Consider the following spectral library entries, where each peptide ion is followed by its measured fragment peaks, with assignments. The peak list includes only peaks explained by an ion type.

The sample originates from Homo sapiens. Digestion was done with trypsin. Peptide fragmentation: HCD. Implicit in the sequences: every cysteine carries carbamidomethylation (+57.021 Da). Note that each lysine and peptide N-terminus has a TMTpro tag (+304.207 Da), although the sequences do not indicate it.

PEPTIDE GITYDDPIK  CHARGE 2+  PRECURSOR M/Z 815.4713
(136.076 15) Imm-Y;(305.216 103) tag ion;(362.237 213) b1;(447.326 114) a2;(451.321 400) y1;(475.321 201) b2
(495.171 13) TYDD internal;(548.372 18) a3;(558.356 21) b3-H2O;(564.405 55) y2;(576.368 150) b3;(643.446 23) y3-H2O
(661.458 999) y3;(711.436 51) a4;(721.421 21) b4-H2O;(739.432 64) b4;(776.484 140) y4;(854.458 239) b5
(891.512 61) y5;(951.475 31) b6-H2O;(969.485 693) b6;(1054.574 50) y6;(1066.538 43) b7;(1151.627 25) a8
(1155.624 69) y7;(1179.620 72) b8;(1268.708 16) y8
Certainty: 99%

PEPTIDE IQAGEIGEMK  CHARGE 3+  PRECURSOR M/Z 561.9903
(159.076 80) GE-CO internal;(171.113 62) IG internal;(187.071 297) GE internal;(258.108 65) AGE internal;(291.685 34) y2++;(300.155 51) GEI internal
(305.216 172) tag ion;(390.305 95) a1;(418.299 372) b1;(451.321 790) y1;(546.357 434) b2;(582.361 457) y2
(589.401 28) a3;(617.395 275) b3;(674.416 386) b4;(693.393 30) y3-H2O;(711.403 134) y3;(750.410 36) y4-H2O
(768.424 429) y4;(775.463 231) a5;(786.428 25) b5-NH3;(803.458 999) b5;(916.543 45) b6;(973.563 39) b7
Certainty: 99%